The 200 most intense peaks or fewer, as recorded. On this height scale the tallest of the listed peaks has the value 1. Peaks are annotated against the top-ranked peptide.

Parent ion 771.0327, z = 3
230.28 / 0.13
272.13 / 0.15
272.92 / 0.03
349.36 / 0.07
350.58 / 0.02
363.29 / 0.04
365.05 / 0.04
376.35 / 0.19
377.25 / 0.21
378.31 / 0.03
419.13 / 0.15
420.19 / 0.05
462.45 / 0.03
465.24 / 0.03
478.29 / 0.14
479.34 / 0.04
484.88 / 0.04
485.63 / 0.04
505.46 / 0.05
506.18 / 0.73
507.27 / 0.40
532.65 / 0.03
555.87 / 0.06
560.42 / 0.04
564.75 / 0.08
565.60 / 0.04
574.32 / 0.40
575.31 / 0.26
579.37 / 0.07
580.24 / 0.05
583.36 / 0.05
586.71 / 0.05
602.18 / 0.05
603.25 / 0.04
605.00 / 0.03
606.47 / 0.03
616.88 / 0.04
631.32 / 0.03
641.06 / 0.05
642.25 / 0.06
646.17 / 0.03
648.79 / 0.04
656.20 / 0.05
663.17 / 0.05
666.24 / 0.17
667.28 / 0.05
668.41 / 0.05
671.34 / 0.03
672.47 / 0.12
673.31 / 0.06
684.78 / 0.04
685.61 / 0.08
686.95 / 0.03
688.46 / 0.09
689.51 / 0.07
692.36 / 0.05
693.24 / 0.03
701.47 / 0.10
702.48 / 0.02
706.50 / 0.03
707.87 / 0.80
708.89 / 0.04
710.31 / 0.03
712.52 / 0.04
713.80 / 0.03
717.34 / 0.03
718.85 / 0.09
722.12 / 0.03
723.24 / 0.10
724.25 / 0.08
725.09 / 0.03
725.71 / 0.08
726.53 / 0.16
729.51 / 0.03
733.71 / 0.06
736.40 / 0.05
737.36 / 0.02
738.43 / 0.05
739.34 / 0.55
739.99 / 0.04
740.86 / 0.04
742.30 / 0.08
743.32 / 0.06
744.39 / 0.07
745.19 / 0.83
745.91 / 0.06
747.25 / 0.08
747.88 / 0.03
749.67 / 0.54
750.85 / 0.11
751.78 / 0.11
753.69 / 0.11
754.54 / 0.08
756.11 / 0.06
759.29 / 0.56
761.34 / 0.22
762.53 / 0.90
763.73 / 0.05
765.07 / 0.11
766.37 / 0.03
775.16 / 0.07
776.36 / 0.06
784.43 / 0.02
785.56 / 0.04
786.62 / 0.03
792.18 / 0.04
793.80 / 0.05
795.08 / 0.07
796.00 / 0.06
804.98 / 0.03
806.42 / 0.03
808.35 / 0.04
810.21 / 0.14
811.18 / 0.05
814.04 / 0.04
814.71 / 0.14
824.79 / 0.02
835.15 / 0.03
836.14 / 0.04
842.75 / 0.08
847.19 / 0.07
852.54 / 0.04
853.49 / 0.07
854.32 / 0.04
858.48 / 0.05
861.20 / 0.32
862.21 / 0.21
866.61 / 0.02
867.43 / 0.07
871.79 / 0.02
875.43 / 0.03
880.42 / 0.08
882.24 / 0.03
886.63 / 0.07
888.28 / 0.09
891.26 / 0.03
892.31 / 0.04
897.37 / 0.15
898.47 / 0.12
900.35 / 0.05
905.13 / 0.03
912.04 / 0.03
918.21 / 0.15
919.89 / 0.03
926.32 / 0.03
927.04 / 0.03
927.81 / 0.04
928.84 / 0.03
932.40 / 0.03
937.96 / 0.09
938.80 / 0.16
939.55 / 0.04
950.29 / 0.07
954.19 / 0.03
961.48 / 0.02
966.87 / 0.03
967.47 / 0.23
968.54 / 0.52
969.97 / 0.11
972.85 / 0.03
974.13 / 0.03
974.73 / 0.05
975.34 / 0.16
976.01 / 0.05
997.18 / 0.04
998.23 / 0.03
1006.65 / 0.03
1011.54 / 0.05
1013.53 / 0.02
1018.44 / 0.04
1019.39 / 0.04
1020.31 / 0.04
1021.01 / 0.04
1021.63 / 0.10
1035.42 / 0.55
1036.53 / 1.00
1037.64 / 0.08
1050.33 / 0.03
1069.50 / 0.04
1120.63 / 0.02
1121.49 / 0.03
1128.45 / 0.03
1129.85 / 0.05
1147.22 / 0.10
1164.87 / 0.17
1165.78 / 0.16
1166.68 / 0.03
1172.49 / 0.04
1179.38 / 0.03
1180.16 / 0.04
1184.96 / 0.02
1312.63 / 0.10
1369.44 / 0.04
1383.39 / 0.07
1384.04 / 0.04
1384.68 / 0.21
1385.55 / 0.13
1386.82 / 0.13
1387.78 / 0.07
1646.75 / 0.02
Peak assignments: 272.13 y2+ | 419.13 y3+ | 666.24 y5+ | 723.24 y6+ | 810.21 y7+ | 897.37 y8+ | 968.54 y9+ | 602.18 b3+ | 861.20 b6+ | 1128.45 b9+ | 672.47 b11++ | 707.87 b12++ | 751.78 b13++ | 937.96 b17-H2O++ | 574.32 a3+ | 765.07 parent-H2O+++ | 420.19 y3+ isotope | 667.28 y5+ isotope | 811.18 y7+ isotope | 862.21 b6+ isotope
Suggested sequence: (tmt)-EDQASTPGLSQASSGSC(cam)FPR 99%
Mods: a TMT 6/10/11-plex tag on the N-terminus and carbamidomethylation on C17
Molecular formula: C92[13C]4H152N27[15N]O36S
Matched intensity: 19%
Bonds covered: 10 of 19
Organism: Mus musculus
Order not fixed by the main ion series: E1-Q3, A4-T6, P7-L9, S10-Q11, S16-C17, P19-R20

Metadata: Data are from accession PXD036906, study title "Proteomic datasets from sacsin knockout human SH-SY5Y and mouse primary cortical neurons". organism=Mus musculus. Proteins were proteolysed with trypsin. Fragmentation: CID. Fragment tolerance: 0.5 m/z.